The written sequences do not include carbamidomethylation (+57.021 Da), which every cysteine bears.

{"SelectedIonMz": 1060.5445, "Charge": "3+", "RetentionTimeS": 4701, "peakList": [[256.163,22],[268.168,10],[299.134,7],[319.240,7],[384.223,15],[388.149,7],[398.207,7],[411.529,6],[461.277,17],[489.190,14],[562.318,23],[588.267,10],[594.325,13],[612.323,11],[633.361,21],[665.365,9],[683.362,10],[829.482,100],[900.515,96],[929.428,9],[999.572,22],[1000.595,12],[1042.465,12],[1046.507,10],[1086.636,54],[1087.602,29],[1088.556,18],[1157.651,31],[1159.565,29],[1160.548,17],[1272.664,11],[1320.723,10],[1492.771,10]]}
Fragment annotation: 829.482 = y9 | 900.515 = y10 | 1086.636 = y12 | 1157.651 = y13 | 1159.565 = b12 | 562.318 = y6 | 999.572 = y11 | 256.163 = b3 | 633.361 = y7 | 461.277 = y5 | 384.223 = b5 | 594.325 = b7-H2O | 1272.664 = b13 | 1492.771 = y16 | 1320.723 = y14 | 268.168 = VAP internal | 388.149 = NTGD internal
Rank 1: IAAAGLDDTTMVIVTNTGDYASVAPVATGSVAK - probable
Calculated mass: 3178.6068 Da
Bond coverage: 14 of 32
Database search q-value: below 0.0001
From protein: PTS system sucrose-specific EIIBCA component (SP_1722, A0A0H2UR65)
Residues: 586-618
Taxon: Streptococcus pneumoniae
Observed mass: 3178.612 Da

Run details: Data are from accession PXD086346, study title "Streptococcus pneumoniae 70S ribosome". Organism of origin: Streptococcus pneumoniae TIGR4. The sample: strain: TIGR4; material: purified 70S ribosome; genotype: wild type; extract: in-gel trypsin digest, three gel slices. The digesting enzyme was trypsin. Run on Q Exactive HF.